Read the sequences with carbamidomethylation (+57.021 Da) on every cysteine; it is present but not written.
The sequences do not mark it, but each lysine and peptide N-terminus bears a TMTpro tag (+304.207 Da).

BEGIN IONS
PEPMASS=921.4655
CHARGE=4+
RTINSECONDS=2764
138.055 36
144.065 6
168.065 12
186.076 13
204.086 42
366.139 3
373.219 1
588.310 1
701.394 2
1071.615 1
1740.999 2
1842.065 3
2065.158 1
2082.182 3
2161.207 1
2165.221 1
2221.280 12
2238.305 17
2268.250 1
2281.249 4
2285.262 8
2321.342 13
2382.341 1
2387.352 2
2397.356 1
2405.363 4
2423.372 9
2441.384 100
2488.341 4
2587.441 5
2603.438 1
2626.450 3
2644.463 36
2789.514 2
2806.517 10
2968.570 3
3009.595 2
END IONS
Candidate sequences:
* GKAN[+1444.5339]STGTLVITNPTR (fairly high, 90%)
Modified residues: an N-glycan of composition HexNAc4Hex3Fuc1 on N4 | Formula: C140[13C]14H262N28[15N]4O69 | Calculated mass: 3681.8327 Da | Precursor error: +0.0 ppm | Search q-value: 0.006 | From protein: Contactin-1 (Cntn1, Q63198) | Location: 491-506
Fragment assignments: 138.055 -> oxonium HexNAc fragment | 144.065 -> oxonium HexNAc fragment | 168.065 -> oxonium HexNAc-2H2O | 186.076 -> oxonium HexNAc-H2O | 204.086 -> oxonium HexNAc | 366.139 -> oxonium HexHexNAc | 373.219 -> y3 | 588.310 -> y5 | 701.394 -> y6 | 1071.615 -> y10 | 2238.305 -> Y0 | 2441.384 -> Y1 | 2587.441 -> Y1+Fuc | 2644.463 -> Y2 | 2806.517 -> Y3 | 2968.570 -> Y4

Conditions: The sample derives from Rattus norvegicus. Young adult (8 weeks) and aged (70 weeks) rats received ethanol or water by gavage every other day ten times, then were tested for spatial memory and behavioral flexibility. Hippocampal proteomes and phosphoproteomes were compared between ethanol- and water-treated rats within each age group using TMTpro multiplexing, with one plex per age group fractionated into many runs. Experimental condition: material: hippocampus; time: young adult (8 weeks old at start); tmt mix: ethanol gavage and water gavage rats; fraction: 10. Digestion was done with trypsin. Tandem mass spectra were obtained on Q Exactive HF.